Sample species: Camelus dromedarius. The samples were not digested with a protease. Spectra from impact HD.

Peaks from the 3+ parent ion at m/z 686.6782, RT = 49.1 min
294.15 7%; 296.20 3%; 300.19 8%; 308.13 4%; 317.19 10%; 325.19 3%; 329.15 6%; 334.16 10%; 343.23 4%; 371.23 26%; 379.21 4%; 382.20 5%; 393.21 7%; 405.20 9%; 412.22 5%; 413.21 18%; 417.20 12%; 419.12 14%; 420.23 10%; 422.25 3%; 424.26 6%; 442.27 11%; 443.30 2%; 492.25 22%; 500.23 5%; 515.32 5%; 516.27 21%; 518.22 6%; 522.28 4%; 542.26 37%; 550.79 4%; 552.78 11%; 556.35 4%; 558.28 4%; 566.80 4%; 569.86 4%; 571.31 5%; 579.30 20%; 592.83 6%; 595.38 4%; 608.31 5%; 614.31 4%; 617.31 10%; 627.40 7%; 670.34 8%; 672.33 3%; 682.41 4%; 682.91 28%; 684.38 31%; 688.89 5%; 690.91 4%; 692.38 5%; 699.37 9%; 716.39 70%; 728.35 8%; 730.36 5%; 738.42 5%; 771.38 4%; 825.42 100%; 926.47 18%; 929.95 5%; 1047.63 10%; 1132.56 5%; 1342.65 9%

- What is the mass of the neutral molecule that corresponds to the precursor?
  2057.013 Da, found by subtracting 1.00728 from the m/z and multiplying the difference by 3.

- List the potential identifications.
  VTVAAHHPGDFTPSVHASLD
Chance of being right: 0.99
Next best: none close

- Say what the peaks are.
  300.19: b3
334.16: y3
371.23: b4
379.21: internal-VAAH
405.20: y4
413.21: y8^2+
417.20: internal-AAHH
424.26: b5-H2O
442.27: b5
518.22: internal-PGDFT
542.26: y5
608.31: b12-H2O^2+
617.31: b12^2+
716.39: b7
728.35: y7
825.42: y8
926.47: y9
1132.56: b11
1342.65: y13

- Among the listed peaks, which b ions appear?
  b3, b4, b5, b7, b11 and b12.

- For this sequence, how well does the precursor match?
  The error is +7.8 ppm relative to the theoretical m/z of 686.6728.

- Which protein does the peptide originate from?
  Hemoglobin subunit alpha (HBA, P63106), residues 107 to 126; number of other genes with the same peptide: 3.

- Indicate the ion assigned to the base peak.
  m/z 825.42 = y8; the last 8 residues (PSVHASLD), charge 1+.